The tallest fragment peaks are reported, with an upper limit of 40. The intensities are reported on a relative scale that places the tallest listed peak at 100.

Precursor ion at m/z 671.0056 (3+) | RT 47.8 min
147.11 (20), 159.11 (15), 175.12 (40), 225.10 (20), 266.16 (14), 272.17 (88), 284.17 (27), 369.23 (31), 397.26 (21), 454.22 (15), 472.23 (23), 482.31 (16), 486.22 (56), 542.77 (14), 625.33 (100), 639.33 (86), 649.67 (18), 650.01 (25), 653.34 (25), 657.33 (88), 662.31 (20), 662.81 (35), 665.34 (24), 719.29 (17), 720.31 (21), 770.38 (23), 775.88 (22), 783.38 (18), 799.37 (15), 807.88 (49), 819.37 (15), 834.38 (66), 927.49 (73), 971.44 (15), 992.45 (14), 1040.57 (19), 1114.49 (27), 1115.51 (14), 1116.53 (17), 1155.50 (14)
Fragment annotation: 147.11 y1, 266.16 y2-H2O, 284.17 y2, 397.26 y3, 486.22 b8²⁺, 542.77 b9²⁺, 649.67 precursor-CH4SO³⁺, 650.01 precursor-CH4SO³⁺ 13C, 665.34 precursor-NH3³⁺, 770.38 b7-CH4SO, 799.37 b14-NH3²⁺, 807.88 b14²⁺, 834.38 b7, 927.49 y8, 971.44 b8, 1040.57 y9
Best match: RM[+15.9949]ESSINHISQTVDIHK (0.90)
Modifications: oxidation on M2 | Calculated mass: 2009.9953 Da | Error: -0.2 ppm | Matched intensity: 38% | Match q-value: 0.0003 | Neutral mass: 2009.995 Da | Order not shown by the fragments: R1-N7, S10-D14

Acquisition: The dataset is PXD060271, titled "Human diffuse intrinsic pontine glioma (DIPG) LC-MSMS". Sample source (organism): Homo sapiens. Peptides were produced with trypsin as the protease. Recorded with HCD fragmentation (instrument: Q Exactive HF).